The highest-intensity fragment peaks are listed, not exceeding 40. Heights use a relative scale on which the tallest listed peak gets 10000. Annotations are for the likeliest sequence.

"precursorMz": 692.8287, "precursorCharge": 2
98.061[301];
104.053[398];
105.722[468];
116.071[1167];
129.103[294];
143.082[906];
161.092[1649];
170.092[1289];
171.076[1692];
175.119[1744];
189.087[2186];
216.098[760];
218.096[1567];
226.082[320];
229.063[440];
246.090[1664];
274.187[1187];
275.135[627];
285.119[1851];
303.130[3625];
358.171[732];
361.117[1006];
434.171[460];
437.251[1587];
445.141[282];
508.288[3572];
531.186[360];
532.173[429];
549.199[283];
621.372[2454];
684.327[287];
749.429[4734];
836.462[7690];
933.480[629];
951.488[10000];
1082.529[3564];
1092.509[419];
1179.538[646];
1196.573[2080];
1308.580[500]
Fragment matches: y1 (175.12); y2 (274.19); y3 (437.25); y4 (508.29); y5 (621.37); y7 (749.43); y8 (836.46); y9 (951.49); y10 (1082.53); y11 (1196.57); b2 (189.09); b3 (303.13); b4 (434.17); b5 (549.20); y9-H2O (933.48); y11-NH3 (1179.54); b2-H2O (171.08); b3-H2O (285.12); b5-H2O (531.19); b5-NH3 (532.17); a2 (161.09); a3 (275.14); int TN (216.10); int NM-CO (218.10); int NM (246.09); int NMD (361.12); Imm-M (104.05)
Matches: {"STNMDSGAIAYVR": "high"}
Molecular formula: C57H93N17O21S | Precursor error: -1.7 ppm | Intensity explained: 89% | Bond coverage: 10 of 12 | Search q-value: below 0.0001 | Precursor neutral mass: 1383.643 Da | Order not shown by the fragments: S1-T2, G7-A8

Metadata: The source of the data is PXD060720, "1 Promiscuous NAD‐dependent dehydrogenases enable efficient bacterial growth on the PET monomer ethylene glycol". The sample analysed here came from Paracoccus denitrificans SD1. Conditions of this sample: material: cells. Protease used: trypsin. The spectra come from Orbitrap Exploris 480, and fragmentation was by HCD.